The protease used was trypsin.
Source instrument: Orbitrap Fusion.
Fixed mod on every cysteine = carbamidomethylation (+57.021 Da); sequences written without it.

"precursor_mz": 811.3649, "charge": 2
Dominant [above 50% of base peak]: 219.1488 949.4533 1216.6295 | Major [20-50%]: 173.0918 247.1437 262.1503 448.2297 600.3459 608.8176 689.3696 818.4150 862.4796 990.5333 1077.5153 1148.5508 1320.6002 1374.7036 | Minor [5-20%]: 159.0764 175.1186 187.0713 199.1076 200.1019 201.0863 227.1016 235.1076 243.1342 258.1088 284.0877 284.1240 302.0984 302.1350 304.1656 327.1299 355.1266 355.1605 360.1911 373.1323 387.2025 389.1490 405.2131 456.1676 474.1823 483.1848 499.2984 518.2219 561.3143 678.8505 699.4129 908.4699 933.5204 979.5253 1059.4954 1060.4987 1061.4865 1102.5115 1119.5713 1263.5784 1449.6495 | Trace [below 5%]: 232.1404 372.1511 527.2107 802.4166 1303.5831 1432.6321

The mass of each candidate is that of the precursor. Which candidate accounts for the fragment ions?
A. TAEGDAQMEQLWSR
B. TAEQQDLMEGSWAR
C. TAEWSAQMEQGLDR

Candidate A, TAEGDAQMEQLWSR.

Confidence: 99%
Marked peaks: int EG-CO (159.0764), b2 (173.0918), y1 (175.1186), int EG (187.0713), int AQ (200.1019), int AE (201.0863), int EQ (258.1088), y2 (262.1503), int EGD-H2O (284.0877), b3-H2O (284.1240), int EGD (302.0984), b3 (302.1350), int GDAQ (372.1511), int AEGD (373.1323), int LWS (387.2025), int QME (389.1490), y3 (448.2297), b5-H2O (456.1676), b5 (474.1823), b6-H2O (527.2107), y4 (561.3143), y5 (689.3696), y6 (818.4150), y7 (949.4533), y8-H2O (1059.4954), y8 (1077.5153), y9 (1148.5508), y10 (1263.5784), y11-NH3 (1303.5831), y11 (1320.6002), y12 (1449.6495)
Likely interfering peptide: FVGTPEGAYVTGPLGR, charge 2, m/z 810.92; its peaks: y2 (232.1404), b2 (247.1437), b3 (304.1656), b4 (405.2131), y5 (499.2984), y6 (600.3459), y7 (699.4129), y8 (862.4796), y9 (933.5204), y10 (990.5333), y11 (1119.5713), y12 (1216.6295), y14 (1374.7036)